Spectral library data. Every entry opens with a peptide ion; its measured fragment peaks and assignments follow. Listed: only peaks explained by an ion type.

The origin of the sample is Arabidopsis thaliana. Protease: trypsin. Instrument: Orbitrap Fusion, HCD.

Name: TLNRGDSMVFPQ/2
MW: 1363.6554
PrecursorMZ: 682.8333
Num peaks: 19
101.071 2 immonium Q
120.080 8 immonium F
130.049 2 y1-NH3
147.076 16 y1
187.143 1 a2
217.133 2 FP-CO internal
227.103 5 y2-NH3
244.129 100 y2
245.129 4 FP internal
391.198 11 y3
485.283 2 b4
657.332 6 b6
744.360 2 b7
847.407 2 a8
875.401 12 b8
946.475 20 a9
974.469 28 b9
1093.542 44 a10
1121.537 47 b10
Confidence: very strong

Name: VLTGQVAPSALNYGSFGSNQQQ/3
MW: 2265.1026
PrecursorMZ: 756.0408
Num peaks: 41
120.081 39 immonium F
130.050 51 y1-NH3
136.076 100 immonium Y
147.076 86 y1
185.165 50 a2
213.160 31 b2
215.139 13 LT internal
228.134 21 QV internal
238.118 13 APS-H2O internal
243.109 21 NQ internal
250.120 17 NY-CO internal
256.129 21 APS internal
257.125 59 y2-H2O
258.109 57 y2-NH3
275.136 30 y2
278.112 15 NY internal
285.156 13 GQV internal
287.136 44 TGQ internal
335.138 11 NYG internal
371.169 11 NQQ internal
385.184 14 y3-H2O
386.161 12 y3-NH3
386.206 22 TGQV internal
400.221 11 LTGQ internal
483.258 33 PSALN internal
499.287 31 b5
580.341 13 b6-H2O
598.360 28 b6
644.266 18 y6-NH3
646.324 16 PSALNY internal
651.384 21 b7-H2O
652.379 14 b7-NH3
661.280 21 y6
669.396 59 b7
808.367 13 y7
853.470 12 b9
906.507 17 b10-H2O
907.494 14 b10-NH3
924.517 39 b10
1037.609 20 b11
1151.661 15 b12
Confidence: very strong

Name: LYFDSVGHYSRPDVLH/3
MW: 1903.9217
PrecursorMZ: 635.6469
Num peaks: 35
110.071 32 immonium H
120.081 21 immonium F
136.076 98 immonium Y
156.077 93 y1
195.088 4 GH internal
235.109 4 FD-CO internal
249.160 100 a2
263.103 11 FD internal
269.161 16 y2
277.155 24 b2
332.123 8 FDS-H2O internal
350.135 10 FDS internal
368.230 8 y3
543.597 4 y14 3+
543.933 5 y14 3+ M+1
562.286 10 y9 2+
580.307 8 y5
590.797 23 y10 2+
640.333 10 y11 2+
683.847 19 y12 2+
684.349 24 y12 2+ M+1
732.352 4 y13-H2O 2+
732.854 6 y13-NH3 2+
741.361 17 y13 2+
805.895 7 y14-H2O 2+
806.385 8 y14-NH3 2+
814.895 42 y14 2+
815.396 66 y14 2+ M+1
823.443 13 y7
896.426 10 y15 2+
896.928 21 y15 2+ M+1
968.494 5 y8-H2O
986.504 25 y8
1123.560 8 y9
1180.585 17 y10
Confidence: very strong